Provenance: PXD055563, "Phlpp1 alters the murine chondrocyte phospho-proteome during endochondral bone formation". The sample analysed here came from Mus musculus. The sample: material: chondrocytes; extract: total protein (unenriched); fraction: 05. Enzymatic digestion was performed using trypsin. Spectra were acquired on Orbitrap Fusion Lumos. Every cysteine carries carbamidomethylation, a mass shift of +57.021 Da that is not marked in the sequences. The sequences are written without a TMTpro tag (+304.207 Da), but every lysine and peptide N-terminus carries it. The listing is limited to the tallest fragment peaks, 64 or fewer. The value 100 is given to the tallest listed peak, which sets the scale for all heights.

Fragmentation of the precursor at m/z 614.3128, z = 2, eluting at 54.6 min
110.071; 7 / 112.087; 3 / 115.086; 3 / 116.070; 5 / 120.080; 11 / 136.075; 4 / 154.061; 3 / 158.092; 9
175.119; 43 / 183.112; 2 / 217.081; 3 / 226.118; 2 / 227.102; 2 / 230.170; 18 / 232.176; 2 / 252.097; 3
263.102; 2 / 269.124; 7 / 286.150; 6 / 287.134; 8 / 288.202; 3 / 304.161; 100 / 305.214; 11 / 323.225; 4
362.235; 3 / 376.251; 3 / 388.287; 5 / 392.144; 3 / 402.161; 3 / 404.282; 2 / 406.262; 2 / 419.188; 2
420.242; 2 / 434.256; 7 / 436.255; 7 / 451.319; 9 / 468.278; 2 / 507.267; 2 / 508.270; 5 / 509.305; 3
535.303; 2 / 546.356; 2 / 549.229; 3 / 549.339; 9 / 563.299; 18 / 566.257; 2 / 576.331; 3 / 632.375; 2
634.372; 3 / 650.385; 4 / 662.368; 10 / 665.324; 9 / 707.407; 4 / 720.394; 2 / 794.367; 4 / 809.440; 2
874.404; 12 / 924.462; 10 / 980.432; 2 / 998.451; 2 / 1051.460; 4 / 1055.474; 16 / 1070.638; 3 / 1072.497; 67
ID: EEVFDER
Confidence: 99%
Other candidates: none
Formula: C47[13C]7H83N11[15N]2O19
Calculated mass: 1226.6104 Da
Error: +0.5 ppm
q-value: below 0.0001
Source protein: Vinculin (Vcl, Q64727)
Measured neutral mass: 1226.611 Da
Peaks accounted for:
112.09,immonium R-NH3
120.08,immonium F
158.09,y1-NH3
175.12,y1
263.10,int(FD)
286.15,y2-H2O
287.13,y2-NH3
304.16,y2
305.21,whole tag
392.14,int(FDE)
402.16,y3-NH3
406.26,a1
419.19,y3
434.26,b1
535.30,a2
549.23,y4-NH3
563.30,b2
566.26,y4
634.37,a3
662.37,b3
665.32,y5
794.37,y6
809.44,b4
924.46,b5